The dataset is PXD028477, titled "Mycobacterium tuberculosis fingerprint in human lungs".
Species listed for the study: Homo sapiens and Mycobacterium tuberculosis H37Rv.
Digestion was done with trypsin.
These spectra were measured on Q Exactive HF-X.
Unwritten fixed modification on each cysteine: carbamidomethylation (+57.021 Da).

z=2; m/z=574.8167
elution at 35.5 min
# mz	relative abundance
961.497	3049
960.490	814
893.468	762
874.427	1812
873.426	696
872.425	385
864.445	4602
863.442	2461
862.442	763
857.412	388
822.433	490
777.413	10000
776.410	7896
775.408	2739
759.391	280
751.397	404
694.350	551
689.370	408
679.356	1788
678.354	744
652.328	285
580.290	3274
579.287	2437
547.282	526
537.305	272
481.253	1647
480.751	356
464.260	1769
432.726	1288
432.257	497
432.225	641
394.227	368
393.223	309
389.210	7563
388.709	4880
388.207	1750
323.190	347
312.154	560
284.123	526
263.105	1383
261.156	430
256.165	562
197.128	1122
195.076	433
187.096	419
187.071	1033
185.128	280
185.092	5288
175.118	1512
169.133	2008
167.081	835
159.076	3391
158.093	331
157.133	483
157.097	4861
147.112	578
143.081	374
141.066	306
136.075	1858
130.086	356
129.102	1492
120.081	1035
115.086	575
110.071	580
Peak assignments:
a2+ 115.086
y1-H2O+ 129.102
y1-NH3+ 130.086
imm(Y) 136.075
b2+ 143.081
y1+ 147.112
b3+ 256.165
y2+ 261.156
y4+ 537.305
y5+ 652.328
y6+ 751.397
y7+ 822.433
y8+ 893.468
Potential peptides:
1. AALAAVDYINK - 0.90
Theoretical neutral mass: 1147.6237 Da
Share of listed intensity explained: 8%
Cleavages seen: 8 of 10
Protein match: Alpha-2-HS-glycoprotein (AHSG, P12763)
Protein positions: 40-50
Neutral mass: 1147.619 Da
Peptide ends: one end was not made by the enzyme
Order taken from the database: Y8-I9